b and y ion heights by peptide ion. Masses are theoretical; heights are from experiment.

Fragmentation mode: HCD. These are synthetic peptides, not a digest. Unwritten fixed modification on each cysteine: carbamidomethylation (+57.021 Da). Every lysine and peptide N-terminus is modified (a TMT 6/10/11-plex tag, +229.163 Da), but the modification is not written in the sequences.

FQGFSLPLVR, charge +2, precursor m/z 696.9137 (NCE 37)
175.119 → 100 = y1
274.187 → 8 = y2
377.239 → 49 = b1
387.271 → 2 = y3
484.324 → 30 = y4
505.297 → 29 = b2
562.319 → 17 = b3
597.408 → 8 = y5
684.440 → 13 = y6
709.387 → 22 = b4
796.419 → 64 = b5
831.509 → 8 = y7
888.530 → 34 = y8
909.503 → 69 = b6
1006.556 → 4 = b7
1016.589 → 37 = y9
1119.640 → 19 = b8
1218.708 → 13 = b9

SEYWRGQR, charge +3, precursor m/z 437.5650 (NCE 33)
175.119 → 43 = y1
180.603 → 2 = y3^2
258.654 → 4 = y4^2
303.178 → 5 = y2
317.202 → 11 = b1
351.693 → 7 = y5^2
360.199 → 63 = y3
433.225 → 80 = y6^2
446.245 → 100 = b2
476.248 → 24 = b5^2
497.746 → 8 = y7^2
504.759 → 8 = b6^2
568.788 → 40 = b7^2
609.308 → 58 = b3
795.387 → 5 = b4

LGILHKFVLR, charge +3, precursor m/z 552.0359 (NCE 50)
175.119 → 80 = y1
288.203 → 9 = y2
343.254 → 26 = b1
382.255 → 6 = b5^2
387.271 → 9 = y3
400.276 → 82 = b2
446.303 → 4 = y5^2
513.360 → 100 = b3
514.832 → 2 = y6^2
534.340 → 16 = y4
560.884 → 5 = b6^2
571.374 → 2 = y7^2
626.444 → 75 = b4
656.427 → 1 = y9^2
763.503 → 11 = b5
891.598 → 6 = y5
1028.657 → 6 = y6
1141.741 → 4 = y7
1267.829 → 2 = b7
1311.846 → 2 = y9

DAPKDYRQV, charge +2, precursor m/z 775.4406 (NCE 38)
246.145 → 2 = y2
345.197 → 24 = b1
402.246 → 3 = y3
416.234 → 10 = b2
493.290 → 14 = b5^2
565.309 → 100 = y4
567.827 → 6 = y7^2
574.821 → 2 = b6^2
603.346 → 57 = y8^2
652.872 → 11 = b7^2
716.901 → 6 = b8^2
870.545 → 3 = b4
985.572 → 46 = b5
1134.647 → 6 = y7
1205.684 → 15 = y8

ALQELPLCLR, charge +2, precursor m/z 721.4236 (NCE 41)
175.119 → 53 = y1
288.203 → 12 = y2
301.207 → 68 = b1
414.291 → 35 = b2
448.234 → 5 = y3
542.350 → 40 = b3
658.370 → 33 = y5
671.393 → 100 = b4
771.455 → 34 = y6
784.477 → 50 = b5
881.529 → 5 = b6
900.497 → 11 = y7
994.613 → 5 = b7
1028.556 → 15 = y8
1141.640 → 16 = y9

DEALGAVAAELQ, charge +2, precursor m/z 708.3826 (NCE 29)
147.076 → 100 = y1
260.160 → 88 = y2
345.197 → 5 = b1
389.203 → 7 = y3
460.240 → 7 = y4
531.277 → 5 = y5
545.277 → 10 = b3
658.361 → 17 = b4
715.382 → 19 = b5
786.419 → 88 = b6
885.488 → 98 = b7
956.525 → 64 = b8
1027.562 → 36 = b9
1156.605 → 100 = b10
1269.689 → 26 = b11

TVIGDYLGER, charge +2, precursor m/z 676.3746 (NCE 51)
175.119 → 97 = y1
304.162 → 7 = y2
331.218 → 100 = b1
361.183 → 13 = y3
430.286 → 70 = b2
474.267 → 9 = y4
543.370 → 18 = b3
600.392 → 12 = b4
637.330 → 33 = y5
715.419 → 74 = b5
752.357 → 3 = y6
809.379 → 3 = y7
878.482 → 3 = b6
922.463 → 2 = y8

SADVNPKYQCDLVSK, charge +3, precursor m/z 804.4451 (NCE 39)
317.202 → 24 = b1
376.276 → 34 = y1
388.239 → 14 = b2
463.308 → 49 = y2
503.266 → 100 = b3
562.376 → 22 = y3
585.848 → 20 = b7^2
602.335 → 25 = b4
667.379 → 8 = b8^2
675.460 → 30 = y4
716.378 → 43 = b5
731.409 → 7 = b9^2
790.487 → 10 = y5
813.430 → 3 = b6
848.479 → 14 = y10^2
868.938 → 21 = b11^2
905.500 → 3 = y11^2
925.480 → 6 = b12^2
950.518 → 9 = y6
955.034 → 2 = y12^2
975.014 → 2 = b13^2
1078.576 → 6 = y7
1241.640 → 6 = y8

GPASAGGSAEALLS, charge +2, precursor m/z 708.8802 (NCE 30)
219.134 → 31 = y2
455.282 → 19 = b3
542.314 → 22 = b4
613.351 → 33 = b5
670.372 → 22 = b6
727.394 → 36 = b7
814.426 → 61 = b8
885.463 → 36 = b9
1014.505 → 33 = b10
1085.542 → 100 = b11
1198.627 → 36 = b12